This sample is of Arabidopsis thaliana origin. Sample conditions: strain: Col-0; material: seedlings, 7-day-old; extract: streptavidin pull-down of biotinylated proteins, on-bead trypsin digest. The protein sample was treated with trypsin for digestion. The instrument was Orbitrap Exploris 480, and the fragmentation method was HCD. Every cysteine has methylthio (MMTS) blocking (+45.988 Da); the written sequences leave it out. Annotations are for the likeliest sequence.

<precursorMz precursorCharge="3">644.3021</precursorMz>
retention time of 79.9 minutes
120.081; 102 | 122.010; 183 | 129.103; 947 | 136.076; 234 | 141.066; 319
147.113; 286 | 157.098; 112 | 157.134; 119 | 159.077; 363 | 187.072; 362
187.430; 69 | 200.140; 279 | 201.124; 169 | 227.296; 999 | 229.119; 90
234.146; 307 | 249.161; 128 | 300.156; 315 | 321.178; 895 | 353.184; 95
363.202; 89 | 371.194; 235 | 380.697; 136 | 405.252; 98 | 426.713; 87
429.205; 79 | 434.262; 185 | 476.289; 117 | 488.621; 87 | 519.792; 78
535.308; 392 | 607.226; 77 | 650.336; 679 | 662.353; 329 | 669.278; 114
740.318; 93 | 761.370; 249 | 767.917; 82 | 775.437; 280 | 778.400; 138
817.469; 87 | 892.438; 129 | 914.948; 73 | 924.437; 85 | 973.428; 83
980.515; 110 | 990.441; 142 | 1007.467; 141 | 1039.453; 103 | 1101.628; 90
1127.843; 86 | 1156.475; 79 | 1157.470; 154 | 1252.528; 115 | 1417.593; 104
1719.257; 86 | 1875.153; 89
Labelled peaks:
mz,ion
147.113,y_1 +K
234.146,y_2 +S
321.178,y_3 +S
434.262,y_4 +I
535.308,y_5 +T
650.336,y_6 +D
778.400,y_7 +Q
892.438,y_8 +N
1007.467,y_9 +D
1156.475,y_10 +C
187.072,b_2 +AD
300.156,b_3 +L
371.194,b_4 +A
662.353,b_6 +KY
775.437,b_7 +I
924.437,b_8 +C
1039.453,b_9 +D
129.103,y_1-H2O
761.370,y_7-NH3
380.697,y_7-H2O^2+
990.441,y_9-NH3
1252.528,y_11-NH3
353.184,b_4-H2O
740.318,b_13-H2O^2+
159.077,a_2
200.140,AK internal
201.124,IS internal
229.119,DL internal
363.202,AKY internal
405.252,KYI internal
476.289,LAKY internal
136.076,immonium Y
Proposed peptides:
  ADLAKYICDNQDTISSK - very high, 99%
Modifications: only the fixed ones
Molecular formula: C80H131N21O30S2
Theoretical neutral mass: 1929.8812 Da
Precursor mass error: +1.7 ppm
Intensity explained: 69%
Backbone bonds with an ion: 14 of 16
Source protein: Albumin (ALB, P02769)
Species: Bos taurus
Observed mass: 1929.884 Da
Residues whose order the peaks leave open: A1-D2, K5-Y6